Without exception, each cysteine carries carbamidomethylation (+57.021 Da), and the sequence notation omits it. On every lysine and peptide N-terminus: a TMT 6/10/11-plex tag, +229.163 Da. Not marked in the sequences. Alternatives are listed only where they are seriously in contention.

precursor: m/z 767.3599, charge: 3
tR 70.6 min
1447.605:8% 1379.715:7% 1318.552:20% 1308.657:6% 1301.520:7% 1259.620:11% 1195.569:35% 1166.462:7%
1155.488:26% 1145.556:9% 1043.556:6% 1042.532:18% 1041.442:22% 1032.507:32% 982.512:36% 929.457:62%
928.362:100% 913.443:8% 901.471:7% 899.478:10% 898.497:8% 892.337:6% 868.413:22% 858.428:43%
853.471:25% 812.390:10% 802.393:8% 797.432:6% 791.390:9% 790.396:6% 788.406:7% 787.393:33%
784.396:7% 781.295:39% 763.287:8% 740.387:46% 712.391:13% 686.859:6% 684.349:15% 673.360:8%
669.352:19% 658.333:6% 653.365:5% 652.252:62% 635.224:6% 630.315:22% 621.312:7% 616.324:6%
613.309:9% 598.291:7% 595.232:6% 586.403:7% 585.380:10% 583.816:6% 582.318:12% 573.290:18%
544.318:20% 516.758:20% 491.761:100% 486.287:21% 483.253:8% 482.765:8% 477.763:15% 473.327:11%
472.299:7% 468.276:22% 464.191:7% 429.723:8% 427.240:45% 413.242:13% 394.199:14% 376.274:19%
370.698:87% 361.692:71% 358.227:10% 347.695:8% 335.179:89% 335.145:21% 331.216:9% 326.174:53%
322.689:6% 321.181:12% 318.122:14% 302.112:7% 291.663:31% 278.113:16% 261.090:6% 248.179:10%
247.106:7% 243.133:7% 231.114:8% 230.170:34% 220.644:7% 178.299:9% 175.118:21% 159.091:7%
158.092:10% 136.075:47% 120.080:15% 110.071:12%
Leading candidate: THNSALEYNIFEGMECR - 0.99
Elemental formula: C95[13C]4H151N26[15N]O32S2
Share of listed intensity explained: 64%
Backbone bonds with an ion: 16 of 16
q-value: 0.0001
Protein: Dihydropyrimidinase-related protein 2 (Dpysl2, O08553)
Protein positions: 424-440
Organism: Mus musculus
Observed mass: 2299.058 Da
Residues the ladder does not order: none
Matched peaks:
* 928.362 = y_7+
* 491.761 = b_7++
* 335.179 = b_4++
* 370.698 = b_5++
* 361.692 = b_5-H2O++
* 652.252 = y_5+
* 326.174 = b_4-H2O++
* 136.075 = imm. Y
* 740.387 = b_5+
* 427.240 = b_6++
* 781.295 = y_6+
* 982.512 = b_7+
* 230.170 = tag ion
* 291.663 = b_3++
* 1155.488 = y_9+
* 853.471 = b_6+
* 630.315 = b_9++
* 468.276 = b_2+
* 1041.442 = y_8+
* 175.118 = y_1+
* 335.145 = y_2+
* 1318.552 = y_10+
* 669.352 = b_4+
* 573.290 = b_8++
* 278.113 = YN internal
* 120.080 = imm. F
* 318.122 = y_2-NH3+
* 712.391 = a_5+
* 582.318 = b_3+
* 110.071 = imm. H
* 1259.620 = b_9+
* 158.092 = y_1-NH3+
* 331.216 = b_1+
* 1447.605 = y_11+
* 763.287 = y_6-H2O+
* 243.133 = LE internal
* 1301.520 = y_10-NH3+
* 621.312 = b_9-H2O++
* 464.191 = y_3+
* 261.090 = ME internal
* 686.859 = b_10++
* 595.232 = y_4+
* 635.224 = y_5-NH3+

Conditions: The study covers Homo sapiens and Mus musculus. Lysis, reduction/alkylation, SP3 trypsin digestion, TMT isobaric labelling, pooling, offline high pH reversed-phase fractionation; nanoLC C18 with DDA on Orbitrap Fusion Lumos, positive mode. Sample details: method: TMT isobaric labelling, high pH reversed-phase fractionation, nanoLC-MS/MS DDA; fraction: fraction 11. Enzymatic digestion was performed using trypsin. Peptides were fragmented with HCD.